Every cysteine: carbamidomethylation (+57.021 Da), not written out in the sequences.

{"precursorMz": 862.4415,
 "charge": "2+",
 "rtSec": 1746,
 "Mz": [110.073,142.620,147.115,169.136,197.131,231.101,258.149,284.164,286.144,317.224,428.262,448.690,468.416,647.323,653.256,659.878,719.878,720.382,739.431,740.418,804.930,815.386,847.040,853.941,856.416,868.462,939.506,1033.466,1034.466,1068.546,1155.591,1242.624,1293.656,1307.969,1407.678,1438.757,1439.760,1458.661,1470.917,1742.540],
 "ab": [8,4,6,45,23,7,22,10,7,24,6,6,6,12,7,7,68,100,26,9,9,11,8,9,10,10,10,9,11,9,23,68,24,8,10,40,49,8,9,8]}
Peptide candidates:
- DGIPVSSEAERHELGK: very strong
Mods: none
Formula: C72H118N22O27
Calculated monoisotopic mass: 1722.8537 Da
Intensity explained: 79%
Precursor neutral mass: 1722.868 Da
Peak assignments: immonium H (110.07), y1 (147.12), internal PV-CO (169.14), internal PV (197.13), a3 (258.15), internal PVS (284.16), b3 (286.14), y3 (317.22), y4-H2O (428.26), y13 2+ (719.88), y13 2+ iso1 (720.38), y6 (739.43), y15 2+ (804.93), p-NH3 2+ (853.94), b9 (856.42), y7 (868.46), y8 (939.51), y9 (1068.55), y10 (1155.59), y11 (1242.62), b13 (1407.68), y13 (1438.76), y13 iso1 (1439.76)

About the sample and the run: Sampled organism(s): Homo sapiens. Protein cleavage by trypsin. MS/MS fragmentation: HCD.